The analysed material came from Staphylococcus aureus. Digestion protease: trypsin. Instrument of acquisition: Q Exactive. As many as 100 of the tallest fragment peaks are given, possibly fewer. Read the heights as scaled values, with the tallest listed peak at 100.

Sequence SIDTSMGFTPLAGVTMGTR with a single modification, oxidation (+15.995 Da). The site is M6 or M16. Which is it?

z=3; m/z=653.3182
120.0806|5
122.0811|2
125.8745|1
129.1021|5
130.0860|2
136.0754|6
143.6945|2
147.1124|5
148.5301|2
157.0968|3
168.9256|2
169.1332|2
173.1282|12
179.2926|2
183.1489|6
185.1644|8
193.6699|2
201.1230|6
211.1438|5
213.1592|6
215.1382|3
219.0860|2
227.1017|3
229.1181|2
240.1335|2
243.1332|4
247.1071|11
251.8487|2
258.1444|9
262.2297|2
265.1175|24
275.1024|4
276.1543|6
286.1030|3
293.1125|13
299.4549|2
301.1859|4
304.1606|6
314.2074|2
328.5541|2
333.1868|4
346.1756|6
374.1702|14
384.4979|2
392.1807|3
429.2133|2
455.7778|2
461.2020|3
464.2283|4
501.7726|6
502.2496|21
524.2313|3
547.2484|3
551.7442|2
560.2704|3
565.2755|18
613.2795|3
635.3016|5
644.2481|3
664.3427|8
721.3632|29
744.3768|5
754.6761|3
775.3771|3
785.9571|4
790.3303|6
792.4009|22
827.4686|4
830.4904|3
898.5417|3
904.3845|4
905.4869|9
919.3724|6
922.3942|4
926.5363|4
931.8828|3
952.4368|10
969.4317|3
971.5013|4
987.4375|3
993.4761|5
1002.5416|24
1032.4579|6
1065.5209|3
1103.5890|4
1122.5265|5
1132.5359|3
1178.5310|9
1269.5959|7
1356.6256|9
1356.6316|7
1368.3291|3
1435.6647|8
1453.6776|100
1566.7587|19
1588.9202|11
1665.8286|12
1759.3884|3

Modified at M6: SIDTSM(ox)GFTPLAGVTMGTR. It is M6, and not M16, that fits y7 at 721.3632, y8 at 792.4009 and y10 at 1002.5416.

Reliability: very high, 99%
Fragment annotation:
- 120.0806: imm F
- 173.1282: a2
- 201.1230: b2
- 240.1335: internal GVT-H2O
- 258.1444: internal GVT
- 333.1868: y3
- 346.1756: internal FTP
- 464.2283: y4
- 501.7726: y10++
- 565.2755: y5
- 664.3427: y6
- 721.3632: y7
- 775.3771: y8-NH3
- 792.4009: y8
- 905.4869: y9
- 1002.5416: y10
- 1103.5890: y11